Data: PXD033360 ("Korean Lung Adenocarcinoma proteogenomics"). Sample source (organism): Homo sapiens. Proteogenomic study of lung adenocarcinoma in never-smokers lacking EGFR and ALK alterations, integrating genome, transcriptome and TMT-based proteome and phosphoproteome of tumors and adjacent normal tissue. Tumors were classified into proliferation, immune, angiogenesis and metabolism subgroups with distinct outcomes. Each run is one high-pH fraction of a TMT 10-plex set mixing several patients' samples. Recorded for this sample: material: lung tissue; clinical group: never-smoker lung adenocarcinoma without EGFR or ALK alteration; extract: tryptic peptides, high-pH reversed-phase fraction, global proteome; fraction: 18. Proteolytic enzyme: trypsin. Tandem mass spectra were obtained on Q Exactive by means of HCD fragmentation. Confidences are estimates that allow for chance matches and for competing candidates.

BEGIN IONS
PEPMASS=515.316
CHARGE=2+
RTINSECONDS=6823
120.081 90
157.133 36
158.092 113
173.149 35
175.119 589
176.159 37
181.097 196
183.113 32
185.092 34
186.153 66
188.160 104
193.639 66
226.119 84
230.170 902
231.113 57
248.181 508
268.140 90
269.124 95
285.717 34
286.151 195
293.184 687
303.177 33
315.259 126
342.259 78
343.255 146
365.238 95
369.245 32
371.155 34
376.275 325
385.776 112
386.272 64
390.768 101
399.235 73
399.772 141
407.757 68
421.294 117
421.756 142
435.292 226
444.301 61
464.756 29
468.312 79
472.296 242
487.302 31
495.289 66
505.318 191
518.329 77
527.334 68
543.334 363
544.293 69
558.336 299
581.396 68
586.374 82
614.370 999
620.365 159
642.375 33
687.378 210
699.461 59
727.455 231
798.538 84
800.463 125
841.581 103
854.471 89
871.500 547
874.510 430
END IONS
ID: [+229.1629]-LEAALQR, fairly high
Elemental formula: C42[13C]4H81N12[15N]O13 | Monoisotopic mass: 1028.6181 Da | Measured neutral mass: 1028.617 Da | Order not fixed by the main ion series: none
Fragment annotation: 158.092 y1-NH3; 175.119 y1; 230.170 whole tag; 286.151 y2-NH3; 303.177 y2; 315.259 a1; 343.255 b1; 399.235 y3-NH3; 444.301 a2; 472.296 b2; 487.302 y4; 543.334 b3; 558.336 y5; 586.374 a4; 614.370 b4; 687.378 y6; 699.461 a5; 727.455 b5